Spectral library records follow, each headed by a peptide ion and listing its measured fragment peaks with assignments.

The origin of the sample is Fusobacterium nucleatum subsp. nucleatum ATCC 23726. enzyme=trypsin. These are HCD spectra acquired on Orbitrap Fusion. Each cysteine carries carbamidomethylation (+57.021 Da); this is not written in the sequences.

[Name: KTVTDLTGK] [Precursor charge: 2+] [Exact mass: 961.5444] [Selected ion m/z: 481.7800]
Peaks
101.0710 -- 3
101.1074 -- 6 "a1"
102.0550 -- 5
110.0714 -- 5
120.0809 -- 3
129.0660 -- 4
129.1024 -- 100 "y1-H2O"
130.0864 -- 15 "y1-NH3"
136.0758 -- 23
147.1129 -- 22 "y1"
151.0868 -- 4
173.1286 -- 10
175.1192 -- 5
183.1130 -- 4
183.1494 -- 3
185.1288 -- 5
186.1240 -- 8 "y2-H2O"
187.1080 -- 3 "y2-NH3"
195.1131 -- 3
197.1288 -- 6 "LT-H2O internal"
197.1652 -- 3
201.1237 -- 13 "y4-NH3++"
204.1346 -- 26 "y2"
212.1397 -- 4 "b2-H2O"
213.1238 -- 4 "b2-NH3"
215.1394 -- 13 "LT internal"
217.0823 -- 5 "TD internal"
230.1504 -- 5 "b2"
231.0981 -- 3
250.1192 -- 3
261.1564 -- 5
287.1720 -- 3 "y3-H2O"
298.1402 -- 3 "VTD-H2O internal"
302.1715 -- 3 "TVT internal"
305.1827 -- 32 "y3"
310.1771 -- 3
312.1559 -- 3 "TDL-H2O internal"
316.1509 -- 7 "VTD internal"
330.1666 -- 8 "TDL internal"
399.1883 -- 5
400.2563 -- 3 "y4-H2O"
413.2043 -- 5
417.1989 -- 10 "TVTD internal"
418.2669 -- 17 "y4"
427.1840 -- 3
428.2877 -- 3
429.2359 -- 3 "VTDL internal"
431.2148 -- 5 "TDLT internal"
472.7753 -- 3 "p-H2O++"
502.2909 -- 3
512.2725 -- 5
515.2932 -- 5
530.2831 -- 5
533.2945 -- 10 "y5"
545.2944 -- 5 "b5"
613.3238 -- 3
616.3315 -- 3 "y6-H2O"
634.3422 -- 22 "y6"
644.3371 -- 5
718.3928 -- 3
733.4102 -- 27 "y7"
816.4482 -- 6 "b8"
834.4590 -- 26 "y8"
844.4425 -- 3
//
Chance of being right: 99%